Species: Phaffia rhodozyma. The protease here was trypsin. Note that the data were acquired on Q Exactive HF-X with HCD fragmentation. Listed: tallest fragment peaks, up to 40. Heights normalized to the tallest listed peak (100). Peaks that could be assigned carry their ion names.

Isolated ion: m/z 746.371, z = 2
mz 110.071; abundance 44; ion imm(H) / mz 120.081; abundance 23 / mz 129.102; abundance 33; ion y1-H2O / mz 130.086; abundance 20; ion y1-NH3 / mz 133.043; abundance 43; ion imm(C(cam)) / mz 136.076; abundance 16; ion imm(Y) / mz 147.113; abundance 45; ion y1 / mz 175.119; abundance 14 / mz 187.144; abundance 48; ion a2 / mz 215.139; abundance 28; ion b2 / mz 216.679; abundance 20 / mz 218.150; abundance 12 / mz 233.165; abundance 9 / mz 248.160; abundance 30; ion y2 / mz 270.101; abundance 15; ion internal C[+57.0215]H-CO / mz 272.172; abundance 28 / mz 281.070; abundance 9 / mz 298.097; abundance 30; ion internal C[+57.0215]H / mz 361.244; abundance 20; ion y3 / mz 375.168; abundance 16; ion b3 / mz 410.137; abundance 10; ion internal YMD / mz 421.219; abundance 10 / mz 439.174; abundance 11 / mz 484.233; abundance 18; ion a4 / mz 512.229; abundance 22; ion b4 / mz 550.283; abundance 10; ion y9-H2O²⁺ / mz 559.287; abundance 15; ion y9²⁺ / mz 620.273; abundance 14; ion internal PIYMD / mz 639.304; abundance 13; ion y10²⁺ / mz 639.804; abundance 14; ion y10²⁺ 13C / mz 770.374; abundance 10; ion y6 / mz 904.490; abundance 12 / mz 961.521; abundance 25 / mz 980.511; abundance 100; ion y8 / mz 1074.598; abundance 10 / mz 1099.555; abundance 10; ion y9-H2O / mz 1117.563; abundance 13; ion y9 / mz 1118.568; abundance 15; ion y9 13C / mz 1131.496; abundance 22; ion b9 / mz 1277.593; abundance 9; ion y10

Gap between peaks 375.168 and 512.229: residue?
Delta = 137.061; match: histidine (H) (residue mass 137.059).

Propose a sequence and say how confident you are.
TLC[+57.0215]HPIYMDLTK
How sure: 0.99

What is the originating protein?
Peroxisomal ATPase PEX1 (A0A0F7SI42), residues 457 to 468.